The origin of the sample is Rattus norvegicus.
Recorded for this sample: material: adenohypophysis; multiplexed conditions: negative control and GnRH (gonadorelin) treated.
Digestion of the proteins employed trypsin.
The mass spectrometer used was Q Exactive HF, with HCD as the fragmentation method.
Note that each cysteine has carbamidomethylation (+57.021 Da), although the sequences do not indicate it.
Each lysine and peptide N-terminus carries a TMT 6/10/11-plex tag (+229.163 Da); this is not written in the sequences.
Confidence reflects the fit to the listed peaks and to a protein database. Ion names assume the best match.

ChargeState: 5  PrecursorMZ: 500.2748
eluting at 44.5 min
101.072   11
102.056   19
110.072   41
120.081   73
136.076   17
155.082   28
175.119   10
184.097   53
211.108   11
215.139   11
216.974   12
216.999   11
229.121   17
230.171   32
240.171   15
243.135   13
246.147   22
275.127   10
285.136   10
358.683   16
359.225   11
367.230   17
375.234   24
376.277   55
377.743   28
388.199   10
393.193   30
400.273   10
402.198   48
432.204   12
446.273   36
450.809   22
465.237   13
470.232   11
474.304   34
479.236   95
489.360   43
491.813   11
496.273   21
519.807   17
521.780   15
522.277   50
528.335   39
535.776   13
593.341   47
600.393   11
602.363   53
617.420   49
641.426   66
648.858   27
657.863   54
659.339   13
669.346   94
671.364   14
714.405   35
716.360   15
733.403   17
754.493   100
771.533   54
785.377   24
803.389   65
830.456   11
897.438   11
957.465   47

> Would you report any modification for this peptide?
No.

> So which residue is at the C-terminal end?
K (lysine).

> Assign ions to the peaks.
* 376.277 = y1 +K
* 489.360 = y2 +L
* 617.420 = y3 +Q
* 377.743 = y4^2 +H
* 446.273 = y5^2 +H
* 519.807 = y6^2 +F
* 593.341 = y7^2 +F
* 657.863 = y8^2 +E
* 714.405 = y9^2 +L
* 367.230 = b1 +H
* 496.273 = b2 +E
* 659.339 = b3 +Y
* 716.360 = b4 +G
* 358.683 = b4^2
* 803.389 = b5 +S
* 402.198 = b5^2
* 957.465 = b7 +PG
* 479.236 = b7^2
* 535.776 = b8^2 +I
* 600.393 = y3-NH3
* 648.858 = y8-H2O^2
* 785.377 = b5-H2O
* 393.193 = b5-H2O^2
* 470.232 = b7-H2O^2
* 155.082 = internal-PG
* 215.139 = internal-LE-CO
* 243.135 = internal-LE
* 275.127 = internal-HH
* 285.136 = internal-FH
* 432.204 = internal-FFH
* 101.072 = immonium Q
* 102.056 = immonium E
* 110.072 = immonium H
* 120.081 = immonium F
* 136.076 = immonium Y
* 230.171 = cleaved tag

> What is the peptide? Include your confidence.
HEYGSPGILEFFHHQLK [very strong]
Another precursor seems to contribute: EYFPMQVVTR (3+, m/z 500.27): y1 175.119, y3 375.234, y4 474.304, b2 522.277, y5 602.363, b3 669.346, y6 733.403, y7 830.456, b5 897.438